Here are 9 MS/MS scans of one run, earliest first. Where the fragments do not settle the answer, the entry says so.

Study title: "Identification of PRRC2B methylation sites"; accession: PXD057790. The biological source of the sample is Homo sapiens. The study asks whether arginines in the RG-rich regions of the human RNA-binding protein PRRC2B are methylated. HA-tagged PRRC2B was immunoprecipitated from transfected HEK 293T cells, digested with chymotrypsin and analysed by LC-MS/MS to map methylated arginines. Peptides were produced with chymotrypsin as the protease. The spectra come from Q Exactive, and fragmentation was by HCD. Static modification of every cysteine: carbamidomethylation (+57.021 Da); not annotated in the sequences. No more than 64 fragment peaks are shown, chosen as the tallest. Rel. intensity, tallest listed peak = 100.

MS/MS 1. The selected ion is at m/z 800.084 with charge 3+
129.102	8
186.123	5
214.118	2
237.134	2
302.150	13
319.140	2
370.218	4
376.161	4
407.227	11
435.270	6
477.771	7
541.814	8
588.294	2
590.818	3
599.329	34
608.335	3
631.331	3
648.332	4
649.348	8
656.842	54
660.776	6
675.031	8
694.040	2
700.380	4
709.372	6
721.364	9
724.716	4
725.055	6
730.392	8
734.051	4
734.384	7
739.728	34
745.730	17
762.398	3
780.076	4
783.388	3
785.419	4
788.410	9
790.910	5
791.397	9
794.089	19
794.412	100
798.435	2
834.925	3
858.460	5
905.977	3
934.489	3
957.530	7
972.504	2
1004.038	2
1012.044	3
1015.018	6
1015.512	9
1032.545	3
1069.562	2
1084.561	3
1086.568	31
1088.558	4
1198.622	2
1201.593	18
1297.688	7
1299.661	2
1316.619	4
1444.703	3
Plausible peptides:
1. NVRSMPIRKDDEVQVVRGHY (prob. 0.99)
Molecular formula: C102H168N34O31S
Identified fragments: 186.12: a2, 214.12: b2, 319.14: y2, 370.22: b3, 376.16: y3, 477.77: b8^2, 541.81: b9^2, 588.29: b5, 590.82: b10-17^2, 599.33: b10^2, 631.33: y5, 648.33: b11-17^2, 656.84: b11^2, 721.36: b12^2, 730.39: y6, 794.09: p-18^3, 794.41: p-17^3, 798.44: b7, 834.93: b14^2, 858.46: y7, 905.98: y15^2, 957.53: y8, 1012.04: b17^2, 1015.02: y17^2, 1015.51: y17^2 iso1, 1084.56: y18-17^2, 1086.57: y9, 1201.59: y10, 1316.62: y11, 1444.70: y12

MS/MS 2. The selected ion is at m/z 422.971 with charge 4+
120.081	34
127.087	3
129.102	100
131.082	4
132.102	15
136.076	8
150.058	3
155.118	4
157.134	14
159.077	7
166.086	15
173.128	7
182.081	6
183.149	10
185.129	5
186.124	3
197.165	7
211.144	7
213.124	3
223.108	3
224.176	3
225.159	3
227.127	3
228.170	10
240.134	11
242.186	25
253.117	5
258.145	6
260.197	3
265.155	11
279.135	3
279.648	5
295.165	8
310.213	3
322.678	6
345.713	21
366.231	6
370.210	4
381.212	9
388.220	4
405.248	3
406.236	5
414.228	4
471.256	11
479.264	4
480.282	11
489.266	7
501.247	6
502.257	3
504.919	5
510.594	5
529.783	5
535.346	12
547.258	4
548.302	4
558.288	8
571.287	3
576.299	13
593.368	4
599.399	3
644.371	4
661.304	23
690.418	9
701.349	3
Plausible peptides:
1. KDSDLSHVQNKSAFL (prob. 0.60)
Identified fragments: 120.08: Imm-F, 132.10: y1, 166.09: b3^2, 548.30: y5-17

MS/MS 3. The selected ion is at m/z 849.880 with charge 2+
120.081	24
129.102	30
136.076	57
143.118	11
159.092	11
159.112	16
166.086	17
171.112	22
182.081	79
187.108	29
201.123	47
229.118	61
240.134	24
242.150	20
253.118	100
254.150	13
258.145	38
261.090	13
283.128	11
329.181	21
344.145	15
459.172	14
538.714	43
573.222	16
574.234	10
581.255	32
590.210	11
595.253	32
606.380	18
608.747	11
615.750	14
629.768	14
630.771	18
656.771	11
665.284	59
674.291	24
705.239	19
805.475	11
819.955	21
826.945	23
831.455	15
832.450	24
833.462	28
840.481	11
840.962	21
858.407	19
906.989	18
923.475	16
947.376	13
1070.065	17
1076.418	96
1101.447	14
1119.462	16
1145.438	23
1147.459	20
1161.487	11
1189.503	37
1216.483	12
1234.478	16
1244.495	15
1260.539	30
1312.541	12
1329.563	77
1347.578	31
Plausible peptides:
1. VEDDMDKNEIASVAY (prob. 0.99)
Molecular formula: C71H111N17O29S | Taxon: Homo sapiens
Identified fragments: 136.08: Imm-Y, 143.12: internal VA-28, 159.11: internal SV-28, 171.11: internal VA, 182.08: y1, 187.11: internal SV, 201.12: a2, 229.12: b2, 240.13: internal ASV-18, 253.12: y2, 258.15: internal ASV, 329.18: internal ASVA, 344.15: b3, 459.17: b4, 538.71: b9^2, 590.21: b5, 595.25: b10^2, 630.77: b11^2, 665.28: b12-18^2, 674.29: b12^2, 705.24: b6, 947.38: b8, 1076.42: b9, 1189.50: b10, 1260.54: b11, 1329.56: b12-18, 1347.58: b12

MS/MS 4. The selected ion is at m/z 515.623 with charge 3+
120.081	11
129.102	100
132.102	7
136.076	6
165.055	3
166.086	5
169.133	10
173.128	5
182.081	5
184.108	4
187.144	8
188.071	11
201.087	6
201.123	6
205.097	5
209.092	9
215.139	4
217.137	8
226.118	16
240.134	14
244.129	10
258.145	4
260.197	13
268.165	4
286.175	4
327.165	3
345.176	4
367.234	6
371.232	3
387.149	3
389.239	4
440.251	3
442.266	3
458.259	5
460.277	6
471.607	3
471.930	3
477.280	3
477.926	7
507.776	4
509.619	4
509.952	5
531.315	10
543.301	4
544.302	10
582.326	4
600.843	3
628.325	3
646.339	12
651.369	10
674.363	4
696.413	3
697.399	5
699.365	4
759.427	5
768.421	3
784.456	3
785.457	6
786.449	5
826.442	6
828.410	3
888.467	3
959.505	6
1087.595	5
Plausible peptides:
1. DKTIKAELDAAEKL (prob. 0.99)
Molecular formula: C67H117N17O24 | Taxon: Homo sapiens
Identified fragments: 132.10: y1, 226.12: b2-18, 244.13: b2, 260.20: y2, 327.17: b3-18, 345.18: b3, 371.23: y3-18, 387.15: internal DAAE, 389.24: y3, 440.25: b4-18, 442.27: y4-18, 458.26: b4, 460.28: y4, 477.28: y13^3, 507.78: b9^2, 509.62: p-18^3, 509.95: p-17^3, 531.32: y5, 543.30: b10^2, 544.30: y10^2, 600.84: y11^2, 628.33: y6-18, 646.34: y6, 651.37: y12^2, 759.43: y7, 768.42: b7-18, 888.47: y8, 959.51: y9, 1087.60: y10

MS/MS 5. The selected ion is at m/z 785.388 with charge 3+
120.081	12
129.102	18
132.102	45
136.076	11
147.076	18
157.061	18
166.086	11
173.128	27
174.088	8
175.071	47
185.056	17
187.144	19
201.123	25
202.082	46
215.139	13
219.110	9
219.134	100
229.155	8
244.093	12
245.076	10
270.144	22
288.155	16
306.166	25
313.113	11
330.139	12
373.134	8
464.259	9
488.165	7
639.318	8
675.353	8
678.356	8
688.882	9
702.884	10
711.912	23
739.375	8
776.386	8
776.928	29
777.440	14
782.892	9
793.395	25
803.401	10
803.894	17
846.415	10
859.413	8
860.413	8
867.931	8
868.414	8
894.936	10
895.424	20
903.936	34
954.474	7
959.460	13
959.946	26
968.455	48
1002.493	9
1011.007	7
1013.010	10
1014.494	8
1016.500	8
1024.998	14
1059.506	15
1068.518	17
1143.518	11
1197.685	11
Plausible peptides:
1. SNQGGLVHPKTSIEDQDELSSL (prob. 0.90)
Molecular formula: C98H160N28O39 | Taxon: Homo sapiens
Identified fragments: 132.10: y1, 147.08: internal SS-28, 157.06: internal SS-18, 174.09: a2, 175.07: internal SS, 185.06: b2-17, 201.12: y2-18, 202.08: b2, 219.13: y2, 244.09: internal DQ, 245.08: internal ED, 288.16: y3-18, 306.17: y3, 313.11: b3-17, 330.14: b3, 373.13: internal EDQ, 464.26: internal HPKT, 488.17: internal EDQD, 793.40: b8, 846.42: b16^2, 894.94: b17-18^2, 895.42: b17-17^2, 903.94: b17^2, 959.95: b18-17^2, 968.46: b18^2, 1013.01: y19^2, 1025.00: b19^2, 1059.51: b20-18^2, 1068.52: b20^2

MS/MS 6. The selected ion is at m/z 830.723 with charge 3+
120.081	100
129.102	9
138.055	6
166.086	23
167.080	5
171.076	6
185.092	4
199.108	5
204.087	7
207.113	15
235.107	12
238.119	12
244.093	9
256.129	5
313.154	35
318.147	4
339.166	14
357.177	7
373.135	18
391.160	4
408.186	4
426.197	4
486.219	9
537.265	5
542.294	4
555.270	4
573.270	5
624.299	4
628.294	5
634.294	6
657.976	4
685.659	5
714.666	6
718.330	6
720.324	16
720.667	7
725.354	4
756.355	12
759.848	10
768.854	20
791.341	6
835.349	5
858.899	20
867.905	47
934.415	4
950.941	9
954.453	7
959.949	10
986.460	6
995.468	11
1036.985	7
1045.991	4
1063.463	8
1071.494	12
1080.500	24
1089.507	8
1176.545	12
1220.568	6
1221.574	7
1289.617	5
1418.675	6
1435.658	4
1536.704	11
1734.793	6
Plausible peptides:
1. STEKESEKTAESQTPTPSATSFF (prob. 0.90)
Molecular formula: C106H164N26O43 | Taxon: Homo sapiens
Identified fragments: 120.08: Imm-F, 166.09: y1, 167.08: internal PS-18, 171.08: b2-18, 185.09: internal PS, 199.11: internal TP, 207.11: internal SF-28, 235.11: internal SF, 238.12: internal PSA-18, 256.13: internal PSA, 313.15: y2, 357.18: internal TPSA, 537.27: b10-18^2, 718.33: b13^2, 756.36: y7, 759.85: b14-18^2, 768.85: b14^2, 791.34: b7, 858.90: b16-18^2, 867.91: b16^2, 950.94: b18-18^2, 954.45: y9, 959.95: b18^2, 986.46: b19-18^2, 995.47: b19^2, 1036.99: b20-18^2, 1045.99: b20^2, 1080.50: b21-18^2, 1089.51: b21^2, 1220.57: b11, 1221.57: b11 iso1, 1435.66: b13, 1536.70: b14, 1734.79: b16

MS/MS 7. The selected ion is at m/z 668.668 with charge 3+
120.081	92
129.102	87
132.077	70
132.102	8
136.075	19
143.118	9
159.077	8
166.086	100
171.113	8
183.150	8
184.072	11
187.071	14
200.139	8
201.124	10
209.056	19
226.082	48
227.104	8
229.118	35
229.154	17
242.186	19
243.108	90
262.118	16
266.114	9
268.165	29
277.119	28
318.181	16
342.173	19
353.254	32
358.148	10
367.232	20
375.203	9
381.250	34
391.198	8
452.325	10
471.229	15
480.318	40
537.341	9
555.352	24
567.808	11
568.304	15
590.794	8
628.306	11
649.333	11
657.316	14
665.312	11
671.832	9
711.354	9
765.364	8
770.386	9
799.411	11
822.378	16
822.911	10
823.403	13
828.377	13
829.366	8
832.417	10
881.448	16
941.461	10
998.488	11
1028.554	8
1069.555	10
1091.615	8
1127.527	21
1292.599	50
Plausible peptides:
1. NQVEIKPEMIGHYLGEF (prob. 0.99)
Molecular formula: C91H138N22O27S | Taxon: Homo sapiens
Identified fragments: 120.08: Imm-F, 136.08: Imm-Y, 143.12: internal IG-28, 159.08: internal GE-28, 166.09: y1, 171.11: internal IG, 187.07: internal GE, 201.12: internal VE-28, 226.08: b2-17, 227.10: internal PE, 229.12: internal VE, 242.19: internal IK, 243.11: b2, 277.12: y2-18, 342.17: b3, 471.23: internal PEMI, 628.31: y5, 665.31: internal PEMIGH, 765.36: y6, 770.39: b13^2, 822.38: y7, 822.91: y14-18^2, 823.40: y14-17^2, 881.45: y15^2, 1292.60: y11

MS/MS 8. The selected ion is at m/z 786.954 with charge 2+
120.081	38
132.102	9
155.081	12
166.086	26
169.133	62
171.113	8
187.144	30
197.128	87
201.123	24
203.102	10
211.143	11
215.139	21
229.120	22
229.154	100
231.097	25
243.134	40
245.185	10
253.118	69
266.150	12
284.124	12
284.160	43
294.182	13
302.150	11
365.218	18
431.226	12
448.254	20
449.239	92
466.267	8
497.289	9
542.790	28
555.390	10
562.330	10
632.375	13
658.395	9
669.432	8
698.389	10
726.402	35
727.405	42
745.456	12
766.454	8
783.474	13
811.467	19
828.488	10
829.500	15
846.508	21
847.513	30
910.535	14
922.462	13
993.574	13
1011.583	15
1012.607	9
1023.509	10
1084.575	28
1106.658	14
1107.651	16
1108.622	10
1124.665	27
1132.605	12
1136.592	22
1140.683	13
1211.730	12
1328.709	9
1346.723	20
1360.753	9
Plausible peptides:
1. DLLNNKLVTLPVSF (prob. 0.99)
Molecular formula: C73H121N17O21 | Taxon: Homo sapiens
Identified fragments: 120.08: Imm-F, 166.09: y1, 201.12: a2, 229.12: b2, 253.12: y2, 266.15: internal PVS-18, 284.16: internal PVS, 431.23: y4-18, 449.24: y4, 497.29: b9-18^2, 698.39: b6, 783.47: a7, 811.47: b7, 910.54: b8, 993.57: b9-18, 1011.58: b9, 1106.66: b10-18, 1124.67: b10

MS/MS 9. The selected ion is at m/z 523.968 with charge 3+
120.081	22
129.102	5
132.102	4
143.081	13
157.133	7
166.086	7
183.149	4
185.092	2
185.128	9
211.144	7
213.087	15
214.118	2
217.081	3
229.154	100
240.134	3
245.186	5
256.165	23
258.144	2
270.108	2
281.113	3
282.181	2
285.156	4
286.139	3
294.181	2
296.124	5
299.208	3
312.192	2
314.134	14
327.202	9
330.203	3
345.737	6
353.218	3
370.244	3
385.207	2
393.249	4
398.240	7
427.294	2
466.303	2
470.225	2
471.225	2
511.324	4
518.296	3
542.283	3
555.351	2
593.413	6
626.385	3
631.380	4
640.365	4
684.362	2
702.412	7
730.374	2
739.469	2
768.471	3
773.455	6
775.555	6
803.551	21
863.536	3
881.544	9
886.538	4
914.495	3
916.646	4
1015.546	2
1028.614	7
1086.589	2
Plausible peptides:
1. AALAALEKLFPDTPL (prob. 0.99)
Molecular formula: C74H120N16O21 | Taxon: Homo sapiens
Identified fragments: 120.08: Imm-F, 132.10: y1, 143.08: b2, 157.13: internal AL-28, 185.09: internal PD-28, 185.13: internal AL, 211.14: y2-18, 213.09: internal PD, 217.08: internal DT, 229.15: y2, 240.13: internal EK-18, 256.17: b3, 258.14: internal EK, 296.12: internal PDT-18, 299.21: a4, 312.19: y3-18, 314.13: internal PDT, 327.20: b4, 330.20: y3, 370.24: a5, 385.21: internal AALE, 398.24: b5, 511.32: b6, 518.30: p-17^3, 542.28: y5, 640.37: b7, 863.54: b9-18, 881.54: b9, 1028.61: b10